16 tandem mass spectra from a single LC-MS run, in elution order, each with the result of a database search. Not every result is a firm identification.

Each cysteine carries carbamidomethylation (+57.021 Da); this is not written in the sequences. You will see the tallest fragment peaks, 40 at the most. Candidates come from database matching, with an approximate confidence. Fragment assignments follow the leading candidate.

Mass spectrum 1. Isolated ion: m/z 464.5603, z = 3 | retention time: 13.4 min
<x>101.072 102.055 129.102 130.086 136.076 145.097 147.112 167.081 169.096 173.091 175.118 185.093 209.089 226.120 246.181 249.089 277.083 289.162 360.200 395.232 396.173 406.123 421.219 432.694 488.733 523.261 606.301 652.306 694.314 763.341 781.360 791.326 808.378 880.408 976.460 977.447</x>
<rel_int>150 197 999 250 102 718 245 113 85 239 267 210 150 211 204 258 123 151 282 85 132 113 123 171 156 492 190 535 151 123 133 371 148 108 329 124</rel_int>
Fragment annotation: immonium E = 102.055; y1-H2O = 129.102; y1-NH3 = 130.086; a2 = 145.097; y1 = 147.112; b2 = 173.091; y2 = 246.181; y8-NH3(2+) = 396.173; y10(2+) = 488.733; y6 = 606.301; y8 = 808.378; y10 = 976.460
Peptide: TADKPADSGSSEVK
Conf.: strong
Could also be: none in contention
PTMs: none
Precursor error: +1.1 ppm
Taxon: Streptococcus pneumoniae

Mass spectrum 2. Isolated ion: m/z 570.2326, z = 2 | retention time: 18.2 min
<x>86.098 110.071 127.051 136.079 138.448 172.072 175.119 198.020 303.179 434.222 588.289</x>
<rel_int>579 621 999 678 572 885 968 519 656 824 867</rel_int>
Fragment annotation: b2 = 172.072; y1 = 175.119; y2 = 303.179; y3 = 434.222; y5-CH4SO = 588.289
Peptide: GNSDNAM(ox)MQR
Conf.: moderate
Could also be: GNSDNAMM(ox)QR [very weak]
Taxon: Streptococcus pneumoniae

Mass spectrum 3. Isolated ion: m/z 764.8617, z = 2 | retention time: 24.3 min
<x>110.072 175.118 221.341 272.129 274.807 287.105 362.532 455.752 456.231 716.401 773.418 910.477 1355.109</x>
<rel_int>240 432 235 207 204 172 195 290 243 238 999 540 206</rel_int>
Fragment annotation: immonium H = 110.072; y1 = 175.118; b3 = 272.129; y8(2+) = 455.752; y6 = 716.401; y7 = 773.418; y8 = 910.477
Peptide: VDGM(ox)EAHGNSQIVR
Conf.: strong
Could also be: none in contention
PTMs: oxidation on M4
Precursor error: -0.7 ppm
Taxon: Streptococcus pneumoniae

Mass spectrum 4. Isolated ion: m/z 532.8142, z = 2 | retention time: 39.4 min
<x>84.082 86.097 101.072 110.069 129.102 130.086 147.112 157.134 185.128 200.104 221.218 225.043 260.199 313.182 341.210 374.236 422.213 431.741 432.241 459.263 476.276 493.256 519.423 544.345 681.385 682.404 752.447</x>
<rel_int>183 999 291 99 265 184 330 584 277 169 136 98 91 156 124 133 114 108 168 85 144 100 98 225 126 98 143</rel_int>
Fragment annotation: immonium K-NH3 = 84.082; immonium L/I = 86.097; immonium Q = 101.072; immonium H = 110.069; y1-H2O = 129.102; y1-NH3 = 130.086; y1 = 147.112; a2 = 157.134; b2 = 185.128; int. AQ = 200.104; y2 = 260.199; b3 = 313.182; y6(2+) = 341.210; y3 = 374.236; int. HGLN = 422.213; y8-NH3(2+) = 432.241; y9(2+) = 476.276; y5 = 544.345; y7 = 752.447
Peptide: LAQAHGLNLK
Conf.: very strong
Could also be: none in contention
PTMs: none
Precursor error: +0.0 ppm
Taxon: Streptococcus pneumoniae

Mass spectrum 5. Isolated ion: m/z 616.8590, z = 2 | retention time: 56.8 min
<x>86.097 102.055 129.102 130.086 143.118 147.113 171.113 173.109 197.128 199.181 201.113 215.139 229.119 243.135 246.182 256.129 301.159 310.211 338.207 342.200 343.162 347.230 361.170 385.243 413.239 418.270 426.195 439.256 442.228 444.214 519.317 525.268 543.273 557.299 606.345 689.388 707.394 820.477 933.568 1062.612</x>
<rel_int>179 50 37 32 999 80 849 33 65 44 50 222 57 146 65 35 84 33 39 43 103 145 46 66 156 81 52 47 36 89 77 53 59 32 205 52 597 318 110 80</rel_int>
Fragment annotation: immonium L/I = 86.097; immonium E = 102.055; y1-H2O = 129.102; y1-NH3 = 130.086; a2 = 143.118; y1 = 147.113; b2 = 171.113; int. IT-H2O = 197.128; int. IT = 215.139; int. VE = 229.119; int. EL = 243.135; y2 = 246.182; int. VEL = 342.200; y3 = 347.230; int. TSTA = 361.170; a4 = 385.243; b4 = 413.239; y4 = 418.270; y5 = 519.317; y6 = 606.345; y7-H2O = 689.388; y7 = 707.394; y8 = 820.477; y9 = 933.568; y10 = 1062.612
Peptide: AVELITSTATVK
Conf.: very strong
Could also be: none in contention
PTMs: none
Precursor error: +0.9 ppm
Taxon: Streptococcus pneumoniae

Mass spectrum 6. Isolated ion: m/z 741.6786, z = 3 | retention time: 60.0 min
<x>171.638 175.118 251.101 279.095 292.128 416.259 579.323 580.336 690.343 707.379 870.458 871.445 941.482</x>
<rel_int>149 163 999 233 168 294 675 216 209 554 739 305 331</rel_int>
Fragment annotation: y1 = 175.118; a2 = 251.101; b2 = 279.095; int. YQ = 292.128; y4 = 416.259; y5 = 579.323; y6 = 707.379; y7 = 870.458; y8 = 941.482
Peptide: DYTSDKISENEAYQYAAVR
Conf.: strong
Could also be: none in contention
PTMs: none
Precursor error: +0.5 ppm
Taxon: Streptococcus pneumoniae

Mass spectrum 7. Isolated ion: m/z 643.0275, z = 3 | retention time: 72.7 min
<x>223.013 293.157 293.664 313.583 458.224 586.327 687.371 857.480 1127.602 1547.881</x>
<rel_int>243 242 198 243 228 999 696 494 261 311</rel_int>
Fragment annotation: y5(2+) = 293.664; y5 = 586.327; y6 = 687.371; y8 = 857.480; b10 = 1127.602
Peptide: KIELLMNDLGITPADRK
Conf.: strong
Could also be: none in contention
PTMs: none
Precursor error: -0.1 ppm
Taxon: Streptococcus pneumoniae

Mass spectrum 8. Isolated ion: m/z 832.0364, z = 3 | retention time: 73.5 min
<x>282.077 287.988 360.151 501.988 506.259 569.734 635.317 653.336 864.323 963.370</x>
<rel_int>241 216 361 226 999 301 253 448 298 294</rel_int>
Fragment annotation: y4 = 506.259; y5-H2O = 635.317; y5 = 653.336; b7 = 864.323; b8 = 963.370
Peptide: FDHSDFDVHNAAEIQDFPFDK
Conf.: weak
Could also be: none in contention

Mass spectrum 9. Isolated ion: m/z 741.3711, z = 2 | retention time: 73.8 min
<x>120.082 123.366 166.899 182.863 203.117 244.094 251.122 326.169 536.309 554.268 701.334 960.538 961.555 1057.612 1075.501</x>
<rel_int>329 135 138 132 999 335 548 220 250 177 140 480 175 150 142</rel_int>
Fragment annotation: immonium F = 120.082; a2 = 251.122; int. PVE = 326.169; y4 = 536.309; y8 = 960.538
Peptide: FMQDPVEVEFIK
Conf.: weak
Could also be: none in contention

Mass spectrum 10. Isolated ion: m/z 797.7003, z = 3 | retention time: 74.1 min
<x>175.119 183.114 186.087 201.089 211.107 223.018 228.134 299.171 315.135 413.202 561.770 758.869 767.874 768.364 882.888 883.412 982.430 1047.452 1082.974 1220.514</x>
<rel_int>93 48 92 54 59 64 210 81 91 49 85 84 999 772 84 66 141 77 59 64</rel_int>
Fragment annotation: y1 = 175.119; int. NA = 186.087; int. AE = 201.089; b2-NH3 = 211.107; b2 = 228.134; b3 = 299.171; int. DPSL = 413.202; y8(2+) = 561.770; y12-H2O(2+) = 758.869; y12(2+) = 767.874
Peptide: INAEAENDPSLDEEAREWFR
Conf.: strong
Could also be: none in contention
PTMs: none
Precursor error: +0.7 ppm
Taxon: Streptococcus pneumoniae

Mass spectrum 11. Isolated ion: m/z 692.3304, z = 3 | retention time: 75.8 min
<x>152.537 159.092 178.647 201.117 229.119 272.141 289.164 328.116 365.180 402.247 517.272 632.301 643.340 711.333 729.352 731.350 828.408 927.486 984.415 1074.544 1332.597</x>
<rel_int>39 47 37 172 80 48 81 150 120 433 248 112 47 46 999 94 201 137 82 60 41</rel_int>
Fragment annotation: immonium W = 159.092; b2 = 229.119; y3-NH3 = 272.141; y3 = 289.164; int. PDD = 328.116; y7(2+) = 365.180; y4 = 402.247; y5 = 517.272; y6 = 632.301; y7-H2O = 711.333; y7 = 729.352; y8 = 828.408; y9 = 927.486; b10-NH3 = 984.415; y10 = 1074.544
Peptide: VEADANGWGTFVVPDDIGGR
Conf.: strong
Could also be: none in contention
PTMs: none
Precursor error: -3.0 ppm
Taxon: Streptococcus pneumoniae

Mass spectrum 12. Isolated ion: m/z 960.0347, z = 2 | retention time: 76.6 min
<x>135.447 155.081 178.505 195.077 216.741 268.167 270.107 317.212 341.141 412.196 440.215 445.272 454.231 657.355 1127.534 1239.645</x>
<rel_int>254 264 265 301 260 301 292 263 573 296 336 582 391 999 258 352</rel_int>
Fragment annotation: int. GP = 155.081; int. DGP = 270.107; y3 = 317.212; b4 = 341.141; y5 = 445.272; b5 = 454.231; y7 = 657.355; y13 = 1239.645
Peptide: ADGPLIILNGNLAPDGAVAK
Conf.: strong
Could also be: none in contention
PTMs: none
Precursor error: +1.3 ppm
Taxon: Streptococcus pneumoniae

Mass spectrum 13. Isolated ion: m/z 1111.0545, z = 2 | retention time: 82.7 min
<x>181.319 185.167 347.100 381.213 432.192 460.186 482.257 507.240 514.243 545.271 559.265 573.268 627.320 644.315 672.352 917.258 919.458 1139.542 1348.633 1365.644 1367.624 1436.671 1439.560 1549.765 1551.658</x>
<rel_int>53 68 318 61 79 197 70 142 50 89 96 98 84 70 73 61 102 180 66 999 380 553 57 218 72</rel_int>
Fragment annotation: a2 = 185.167; int. CAD = 347.100; int. LCAD = 460.186; y5 = 507.240; b5 = 559.265; y9 = 919.458; y11 = 1139.542; y13-NH3 = 1348.633; y13 = 1365.644; y14 = 1436.671; y15 = 1549.765
Peptide: VLCADLLAPEGYGEIIGGSMR
Conf.: strong
Could also be: none in contention
PTMs: only the fixed ones
Precursor error: +1.2 ppm
Taxon: Streptococcus pneumoniae

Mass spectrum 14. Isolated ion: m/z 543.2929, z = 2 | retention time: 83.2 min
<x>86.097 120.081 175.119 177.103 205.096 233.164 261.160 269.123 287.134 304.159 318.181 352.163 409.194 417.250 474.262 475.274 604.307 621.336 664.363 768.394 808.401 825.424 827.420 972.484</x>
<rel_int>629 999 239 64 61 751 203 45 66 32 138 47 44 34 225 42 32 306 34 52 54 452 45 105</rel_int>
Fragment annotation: immonium L/I = 86.097; immonium F = 120.081; y1 = 175.119; int. FG-CO = 177.103; int. FG = 205.096; a2 = 233.164; b2 = 261.160; y2-NH3 = 287.134; y2 = 304.159; b3 = 318.181; int. FGF = 352.163; y3 = 417.250; y4 = 474.262; y5-NH3 = 604.307; y5 = 621.336; y6 = 768.394; y7-NH3 = 808.401; y7 = 825.424; y8 = 972.484
Peptide: LFGFFGLER
Conf.: very strong
Could also be: none in contention
PTMs: none
Precursor error: +0.6 ppm
Taxon: Streptococcus pneumoniae

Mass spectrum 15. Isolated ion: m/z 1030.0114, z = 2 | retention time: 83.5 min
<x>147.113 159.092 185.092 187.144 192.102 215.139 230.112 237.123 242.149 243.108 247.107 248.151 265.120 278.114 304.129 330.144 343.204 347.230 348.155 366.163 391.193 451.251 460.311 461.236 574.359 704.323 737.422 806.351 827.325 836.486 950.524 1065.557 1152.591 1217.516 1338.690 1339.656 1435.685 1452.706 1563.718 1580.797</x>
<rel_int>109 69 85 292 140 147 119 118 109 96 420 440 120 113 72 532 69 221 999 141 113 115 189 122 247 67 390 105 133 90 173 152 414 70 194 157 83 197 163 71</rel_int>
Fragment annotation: y1 = 147.113; immonium W = 159.092; int. TI-CO = 187.144; int. TI = 215.139; a2 = 237.123; int. IQ = 242.149; int. QN = 243.108; b2-H2O = 247.107; b2 = 265.120; int. YN = 278.114; y3 = 347.230; b3-H2O = 348.155; b3 = 366.163; y4 = 460.311; b4-H2O = 461.236; y5 = 574.359; b6-NH3 = 704.323; y6 = 737.422; y7 = 836.486; y8 = 950.524; y9 = 1065.557; y10 = 1152.591; y11 = 1338.690; y12-NH3 = 1435.685; y12 = 1452.706; y13-NH3 = 1563.718; y13 = 1580.797
Peptide: YTTIQNWSDNVYNLVTK
Conf.: very strong
Could also be: none in contention
PTMs: none
Precursor error: +1.2 ppm
Taxon: Streptococcus pneumoniae

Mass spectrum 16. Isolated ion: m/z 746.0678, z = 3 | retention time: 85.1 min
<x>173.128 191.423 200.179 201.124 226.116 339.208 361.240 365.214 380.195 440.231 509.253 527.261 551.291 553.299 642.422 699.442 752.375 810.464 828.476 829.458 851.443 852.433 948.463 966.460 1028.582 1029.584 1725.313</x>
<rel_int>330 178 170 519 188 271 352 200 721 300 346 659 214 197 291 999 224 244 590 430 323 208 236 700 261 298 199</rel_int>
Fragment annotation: int. TV-CO = 173.128; int. TV = 201.124; y3 = 361.240; b3 = 380.195; b4-H2O = 509.253; b4 = 527.261; int. PQVDI = 553.299; y6 = 642.422; y7 = 699.442; b6 = 752.375; y8-H2O = 810.464; y8 = 828.476; b7 = 851.443; b8-H2O = 948.463; b8 = 966.460; y10 = 1028.582; y10 M+1 = 1029.584
Peptide: ELHFPQVDIETVEGPLATIK
Conf.: weak
Could also be: ELHFPQVDIETVEGPIATIK [weak]

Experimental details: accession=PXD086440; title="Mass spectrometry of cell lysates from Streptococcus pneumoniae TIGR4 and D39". Organisms in this study: Streptococcus pneumoniae TIGR4 and Streptococcus pneumoniae D39. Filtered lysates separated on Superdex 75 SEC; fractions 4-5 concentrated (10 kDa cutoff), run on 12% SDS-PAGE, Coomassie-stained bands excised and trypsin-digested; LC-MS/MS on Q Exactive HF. Sample details: strain: D39; genotype: wild type; material: cell lysate; extract: size-exclusion fractions 4-5, >10 kDa, SDS-PAGE band. The digestion used trypsin. The peptides were measured on Q Exactive HF.